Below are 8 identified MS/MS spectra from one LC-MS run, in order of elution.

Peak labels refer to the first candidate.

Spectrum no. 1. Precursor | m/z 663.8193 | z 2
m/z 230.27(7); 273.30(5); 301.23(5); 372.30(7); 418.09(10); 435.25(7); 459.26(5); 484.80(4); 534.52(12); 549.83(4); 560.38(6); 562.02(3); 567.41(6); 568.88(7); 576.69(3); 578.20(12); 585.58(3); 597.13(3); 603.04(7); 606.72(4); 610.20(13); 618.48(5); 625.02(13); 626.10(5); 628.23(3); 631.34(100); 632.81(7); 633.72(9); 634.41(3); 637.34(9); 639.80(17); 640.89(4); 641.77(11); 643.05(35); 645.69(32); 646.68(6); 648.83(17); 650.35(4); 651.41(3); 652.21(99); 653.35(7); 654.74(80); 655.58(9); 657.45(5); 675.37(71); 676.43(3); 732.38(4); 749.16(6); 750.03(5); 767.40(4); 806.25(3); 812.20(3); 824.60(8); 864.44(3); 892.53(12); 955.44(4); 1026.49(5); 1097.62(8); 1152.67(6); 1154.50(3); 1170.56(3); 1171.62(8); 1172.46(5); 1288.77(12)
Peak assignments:
ion	m/z
a1	273.30
b1	301.23
b2	372.30
y3-NH3	418.09
y3	435.25
b3	459.26
b4	560.38
y4-NH3	578.20
y5	652.21
y5 iso1	653.35
p-H2O^2	654.74
b5-H2O	657.45
b5	675.37
b5 iso1	676.43
b6	732.38
y6	767.40
a7	864.44
b7	892.53
y8	955.44
y9	1026.49
b9	1152.67
Sequence: [TMT6plex]-AASTN[Deamidated]GC[Carbamidomethyl]PYR [99%]
Modified residues: a TMT 6/10/11-plex tag on the N-terminus, deamidation on N5 and carbamidomethylation on C7
Theoretical neutral mass: 1325.6237 Da
Cleavages seen: 8 of 9
Protein's organism: Paratrimastix pyriformis

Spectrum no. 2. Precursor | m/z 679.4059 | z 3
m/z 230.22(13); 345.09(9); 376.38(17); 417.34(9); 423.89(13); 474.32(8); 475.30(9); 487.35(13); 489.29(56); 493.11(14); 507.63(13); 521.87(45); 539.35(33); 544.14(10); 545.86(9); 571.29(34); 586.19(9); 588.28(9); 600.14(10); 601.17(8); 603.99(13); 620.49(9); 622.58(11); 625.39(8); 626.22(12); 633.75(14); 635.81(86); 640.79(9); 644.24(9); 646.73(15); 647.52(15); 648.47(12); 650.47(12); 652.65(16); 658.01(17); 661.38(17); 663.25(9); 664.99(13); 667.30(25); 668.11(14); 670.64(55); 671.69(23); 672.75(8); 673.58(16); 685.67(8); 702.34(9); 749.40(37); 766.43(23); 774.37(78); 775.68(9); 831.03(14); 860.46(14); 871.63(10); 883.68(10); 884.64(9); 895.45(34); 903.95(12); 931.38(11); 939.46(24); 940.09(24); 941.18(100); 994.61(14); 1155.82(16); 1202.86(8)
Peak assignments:
ion	m/z
y1	376.38
b4^2	423.89
b3	489.29
b6^2	521.87
y2	539.35
b7^2	571.29
b8^2	635.81
y3	667.30
y3 iso1	668.11
p-H2O^3	673.58
b9^2	685.67
b10^2	749.40
y4	766.43
y9^2	774.37
b11^2	831.03
y11^2	860.46
y5	895.45
y6	994.61
Sequence: [TMT6plex]-SGDK[TMT6plex]PVVQ[Deamidated]VQYK[TMT6plex] [99%]
Modified residues: a TMT 6/10/11-plex tag on the N-terminus, a TMT 6/10/11-plex tag on K4, deamidation on Q8 and a TMT 6/10/11-plex tag on K12
Theoretical neutral mass: 2035.1922 Da
Cleavages seen: 9 of 11
Protein's organism: Paratrimastix pyriformis

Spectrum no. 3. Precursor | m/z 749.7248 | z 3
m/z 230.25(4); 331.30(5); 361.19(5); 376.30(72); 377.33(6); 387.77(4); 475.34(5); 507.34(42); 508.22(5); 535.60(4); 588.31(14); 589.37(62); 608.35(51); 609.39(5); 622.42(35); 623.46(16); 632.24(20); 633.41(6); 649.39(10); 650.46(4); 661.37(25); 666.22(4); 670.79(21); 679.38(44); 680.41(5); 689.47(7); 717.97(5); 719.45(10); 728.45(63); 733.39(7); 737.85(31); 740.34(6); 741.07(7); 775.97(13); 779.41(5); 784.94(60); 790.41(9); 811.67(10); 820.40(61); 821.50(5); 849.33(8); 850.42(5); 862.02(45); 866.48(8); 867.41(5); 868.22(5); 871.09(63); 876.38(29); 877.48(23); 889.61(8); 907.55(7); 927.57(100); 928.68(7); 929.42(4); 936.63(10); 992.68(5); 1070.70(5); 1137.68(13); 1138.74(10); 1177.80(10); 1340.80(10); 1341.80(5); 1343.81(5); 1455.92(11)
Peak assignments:
ion	m/z
y1	376.30
y1 iso1	377.33
b3	475.34
y2	507.34
y2 iso1	508.22
b4	588.31
b10^2	589.37
y3	608.35
y3 iso1	609.39
y4-H2O or a5	661.37
b11^2	670.79
y4	679.38
y4 iso1	680.41
b5	689.47
b12-H2O^2	719.45
b12^2	728.45
b13-H2O^2	775.97
b13^2	784.94
b6	790.41
b14-H2O^2	811.67
b14^2	820.40
b15-H2O^2	862.02
b15^2	871.09
y6	907.55
b16-H2O^2	927.57
b16^2	936.63
y7	1070.70
b11	1340.80
b11 iso1	1341.80
Sequence: [TMT6plex]-SGTITTSDNAYN[Deamidated]IATMK[TMT6plex] [99%]
Modified residues: a TMT 6/10/11-plex tag on the N-terminus, deamidation on N12 and a TMT 6/10/11-plex tag on K17
Theoretical neutral mass: 2246.1506 Da
Cleavages seen: 11 of 16

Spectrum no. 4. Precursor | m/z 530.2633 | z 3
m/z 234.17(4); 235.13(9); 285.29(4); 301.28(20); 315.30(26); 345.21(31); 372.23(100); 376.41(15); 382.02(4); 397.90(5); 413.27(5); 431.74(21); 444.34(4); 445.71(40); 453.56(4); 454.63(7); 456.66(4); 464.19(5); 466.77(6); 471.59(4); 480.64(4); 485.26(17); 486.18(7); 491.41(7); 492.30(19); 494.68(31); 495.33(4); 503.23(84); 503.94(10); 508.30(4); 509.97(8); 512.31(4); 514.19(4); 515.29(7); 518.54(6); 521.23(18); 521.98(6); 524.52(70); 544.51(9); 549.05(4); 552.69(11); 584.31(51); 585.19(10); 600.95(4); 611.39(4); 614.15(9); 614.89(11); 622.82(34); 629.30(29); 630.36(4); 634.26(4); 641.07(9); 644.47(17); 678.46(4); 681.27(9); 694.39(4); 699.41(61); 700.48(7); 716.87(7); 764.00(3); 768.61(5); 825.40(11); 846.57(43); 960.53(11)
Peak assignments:
ion	m/z
b3^2	315.30
b1	345.21
b4^2	372.23
b5^2	445.71
a2	464.19
y3	485.26
y3 iso1	486.18
b2	492.30
b6^2	503.23
p-H2O^3	524.52
b7^2	552.69
y4	584.31
y4 iso1	585.19
b3-H2O	611.39
y9^2	622.82
b3	629.30
b3 iso1	630.36
b8^2	634.26
y5	699.41
y5 iso1	700.48
y6	846.57
y7	960.53
Sequence: [TMT6plex]-DFHNFN[Deamidated]VYFR [99%]
Modified residues: a TMT 6/10/11-plex tag on the N-terminus and deamidation on N6
Theoretical neutral mass: 1587.7673 Da
Cleavages seen: 8 of 9
Protein's organism: Paratrimastix pyriformis

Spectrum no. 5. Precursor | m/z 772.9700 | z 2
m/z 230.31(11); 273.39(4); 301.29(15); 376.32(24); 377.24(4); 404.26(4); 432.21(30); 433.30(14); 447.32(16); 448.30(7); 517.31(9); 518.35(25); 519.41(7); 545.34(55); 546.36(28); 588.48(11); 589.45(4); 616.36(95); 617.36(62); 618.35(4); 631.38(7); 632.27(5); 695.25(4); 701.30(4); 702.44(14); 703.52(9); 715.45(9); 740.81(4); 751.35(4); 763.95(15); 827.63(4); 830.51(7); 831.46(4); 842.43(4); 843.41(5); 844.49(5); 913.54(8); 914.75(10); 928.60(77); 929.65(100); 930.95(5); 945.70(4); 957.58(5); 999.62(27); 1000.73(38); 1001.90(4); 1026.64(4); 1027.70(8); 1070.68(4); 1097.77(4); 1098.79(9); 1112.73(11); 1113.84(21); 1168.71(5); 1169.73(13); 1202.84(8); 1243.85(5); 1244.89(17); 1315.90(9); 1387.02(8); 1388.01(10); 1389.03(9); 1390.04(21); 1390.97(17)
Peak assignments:
ion	m/z
b1	301.29
y1	376.32
y1 iso1	377.24
a2	404.26
b2	432.21
y2	447.32
a3	517.31
y3	518.35
y3 iso1	519.41
b3	545.34
a4	588.48
b4	616.36
y4	631.38
y5	702.44
b6	842.43
b7	913.54
y7	928.60
y8	999.62
b8	1026.64
b9	1097.77
y9	1112.73
b10	1168.71
y10	1243.85
Sequence: [TMT6plex]-AMLAPEALAAK[TMT6plex] at M+1 [99%]
Modified residues: a TMT 6/10/11-plex tag on the N-terminus and a TMT 6/10/11-plex tag on K11
Theoretical neutral mass: 1542.9209 Da
Cleavages seen: 9 of 10
Protein's organism: Paratrimastix pyriformis

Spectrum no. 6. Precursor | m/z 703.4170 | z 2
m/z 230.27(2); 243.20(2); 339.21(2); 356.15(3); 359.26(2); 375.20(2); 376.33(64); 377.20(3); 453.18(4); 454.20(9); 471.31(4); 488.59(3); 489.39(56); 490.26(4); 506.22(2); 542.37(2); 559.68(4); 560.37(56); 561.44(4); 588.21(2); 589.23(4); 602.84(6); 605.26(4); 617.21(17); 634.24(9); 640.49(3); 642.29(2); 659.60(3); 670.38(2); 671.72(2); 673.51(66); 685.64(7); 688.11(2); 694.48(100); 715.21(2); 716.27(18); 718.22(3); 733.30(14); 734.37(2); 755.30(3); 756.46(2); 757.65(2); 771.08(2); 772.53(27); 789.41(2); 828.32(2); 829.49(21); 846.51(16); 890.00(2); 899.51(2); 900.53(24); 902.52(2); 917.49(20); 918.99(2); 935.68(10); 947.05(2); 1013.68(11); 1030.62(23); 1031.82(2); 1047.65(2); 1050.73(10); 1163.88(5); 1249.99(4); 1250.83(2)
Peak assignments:
ion	m/z
b2	243.20
b3-NH3	339.21
b3	356.15
y1-NH3	359.26
y1	376.33
y1 iso1	377.20
b4-H2O	453.18
b4-NH3	454.20
y2	489.39
y2 iso1	490.26
y3-H2O	542.37
y3	560.37
y3 iso1	561.44
b5-NH3	617.21
b5	634.24
y4	673.51
p-H2O^2	694.48
b6-NH3	716.27
b6	733.30
b6 iso1	734.37
y5	772.53
b7-NH3	829.49
b7	846.51
b8-H2O	899.51
b8-NH3	900.53
b8	917.49
y6	935.68
b9-NH3	1013.68
b9	1030.62
b9 iso1	1031.82
y7	1050.73
y8	1163.88
Sequence: QNLDYVLALK[TMT6plex] [99%]
Modified residues: a TMT 6/10/11-plex tag on K10
Theoretical neutral mass: 1404.8180 Da
Cleavages seen: 8 of 9
Protein's organism: Paratrimastix pyriformis

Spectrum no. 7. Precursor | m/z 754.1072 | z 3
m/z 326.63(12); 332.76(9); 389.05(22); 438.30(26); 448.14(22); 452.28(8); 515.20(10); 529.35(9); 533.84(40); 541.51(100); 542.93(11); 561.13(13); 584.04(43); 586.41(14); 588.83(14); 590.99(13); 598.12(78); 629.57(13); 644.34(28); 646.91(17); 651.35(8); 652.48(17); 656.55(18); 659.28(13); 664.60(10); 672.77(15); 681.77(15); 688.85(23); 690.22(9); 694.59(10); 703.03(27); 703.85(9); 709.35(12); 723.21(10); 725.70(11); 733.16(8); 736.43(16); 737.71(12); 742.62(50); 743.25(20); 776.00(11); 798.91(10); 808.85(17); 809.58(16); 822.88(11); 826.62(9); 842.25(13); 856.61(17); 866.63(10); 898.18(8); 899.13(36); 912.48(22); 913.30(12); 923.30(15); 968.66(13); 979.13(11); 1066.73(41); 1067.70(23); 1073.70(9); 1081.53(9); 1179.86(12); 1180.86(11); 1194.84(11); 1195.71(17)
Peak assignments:
ion	m/z
b5^2	389.05
b2	438.30
y4	529.35
y9^2	533.84
b7^2	541.51
b8^2	598.12
y5	644.34
b10^2	703.03
y12^2	742.62
y7	856.61
b13^2	866.63
b14^2	923.30
y9	1066.73
y9 iso1	1067.70
b7	1081.53
y10	1179.86
y10 iso1	1180.86
b8	1194.84
Sequence: [TMT6plex]-AHPQLW[Trp->Kynurenin]DLPIVLDILQR [85%] or another sequence or form [15%]
Modified residues: a TMT 6/10/11-plex tag on the N-terminus and oxidation to kynurenine on W6
Theoretical neutral mass: 2259.2942 Da
Cleavages seen: 8 of 16
Protein's organism: Paratrimastix pyriformis

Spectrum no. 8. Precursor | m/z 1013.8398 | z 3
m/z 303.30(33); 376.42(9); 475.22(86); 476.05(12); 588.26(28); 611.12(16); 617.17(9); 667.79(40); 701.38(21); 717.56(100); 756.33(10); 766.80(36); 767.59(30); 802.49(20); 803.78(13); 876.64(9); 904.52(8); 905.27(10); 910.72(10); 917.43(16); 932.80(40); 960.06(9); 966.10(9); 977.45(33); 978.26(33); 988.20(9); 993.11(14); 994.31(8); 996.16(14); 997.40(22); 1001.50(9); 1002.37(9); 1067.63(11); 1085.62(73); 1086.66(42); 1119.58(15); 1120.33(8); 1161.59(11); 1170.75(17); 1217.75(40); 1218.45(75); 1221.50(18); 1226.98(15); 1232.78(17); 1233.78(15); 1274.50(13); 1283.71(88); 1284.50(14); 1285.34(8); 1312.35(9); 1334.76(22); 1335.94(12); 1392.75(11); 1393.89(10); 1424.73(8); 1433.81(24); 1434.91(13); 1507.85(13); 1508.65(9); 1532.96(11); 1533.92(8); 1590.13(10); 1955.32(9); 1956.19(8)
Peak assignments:
ion	m/z
y2	303.30
y4	475.22
y4 iso1	476.05
y5	588.26
y11^2	617.17
b10^2	667.79
y6	701.38
b11^2	717.56
b12^2	766.80
y7	802.49
y14^2	803.78
b6	876.64
b14^2	904.52
b7	977.45
b15^2	978.26
y10-H2O	1067.63
y10	1085.62
y10 iso1	1086.66
b18^2	1119.58
b20-H2O^2	1217.75
b9	1221.50
b20^2	1226.98
y11	1232.78
y11 iso1	1233.78
b10	1334.76
b10 iso1	1335.94
y12	1392.75
y12 iso1	1393.89
b11	1433.81
b11 iso1	1434.91
y13	1507.85
y13 iso1	1508.65
b12	1532.96
b12 iso1	1533.92
Sequence: [TMT6plex]-GPFQ[Deamidated]SETPFLVVDC[Carbamidomethyl]FPDATLIGDQR [90%]
Modified residues: a TMT 6/10/11-plex tag on the N-terminus, deamidation on Q4 and carbamidomethylation on C14
Theoretical neutral mass: 3038.4898 Da
Cleavages seen: 14 of 24
Protein's organism: Paratrimastix pyriformis

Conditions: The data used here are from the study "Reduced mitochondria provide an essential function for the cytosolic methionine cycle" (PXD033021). Taxonomy: Paratrimastix pyriformis. The sample: material: cells; tmt channels: differential centrifugation subcellular fractions (LOPIT). Protein cleavage by trypsin. The spectra come from Orbitrap Fusion, and fragmentation was by CID. Fragments were measured at unit resolution, so match them within 0.5 m/z.